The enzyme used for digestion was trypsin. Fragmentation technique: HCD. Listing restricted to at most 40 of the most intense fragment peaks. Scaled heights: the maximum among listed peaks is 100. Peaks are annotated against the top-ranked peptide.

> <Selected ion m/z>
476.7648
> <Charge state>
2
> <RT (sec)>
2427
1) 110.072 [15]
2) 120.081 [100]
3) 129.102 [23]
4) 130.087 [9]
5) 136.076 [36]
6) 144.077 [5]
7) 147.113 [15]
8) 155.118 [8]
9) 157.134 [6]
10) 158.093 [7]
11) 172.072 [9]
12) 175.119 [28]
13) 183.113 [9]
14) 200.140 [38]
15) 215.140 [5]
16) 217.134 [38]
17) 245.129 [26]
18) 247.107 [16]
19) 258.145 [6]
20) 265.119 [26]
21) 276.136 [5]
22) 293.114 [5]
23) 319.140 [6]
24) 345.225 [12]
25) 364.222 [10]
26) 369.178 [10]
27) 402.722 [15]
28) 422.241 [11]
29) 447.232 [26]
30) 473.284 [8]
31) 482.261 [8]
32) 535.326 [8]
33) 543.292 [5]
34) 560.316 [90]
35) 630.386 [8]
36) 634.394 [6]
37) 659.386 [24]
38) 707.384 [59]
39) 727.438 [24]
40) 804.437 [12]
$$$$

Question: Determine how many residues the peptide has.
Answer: Peptide length = 8 residues.

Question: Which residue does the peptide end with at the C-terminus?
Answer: It is lysine (K).

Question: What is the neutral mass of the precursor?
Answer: 951.515 Da, which is the difference m/z − 1.00728 multiplied by 2.

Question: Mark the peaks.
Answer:
147.113  y1 +K
422.241  y3 +FQ
535.326  y4 +I
634.394  y5 +V
172.072  b2 +NG
319.140  b3 +F
129.102  y1-H2O
130.087  y1-NH3
258.145  y2-NH3
144.077  a2
120.081  immonium F

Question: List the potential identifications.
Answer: NGFVIFQK [98%]
Likely also present: FPFLANSR, charge 2, m/z 476.25; its peaks: y1 175.119, b2 245.129, y4 447.232, y5 560.316, y6 707.384, y7 804.437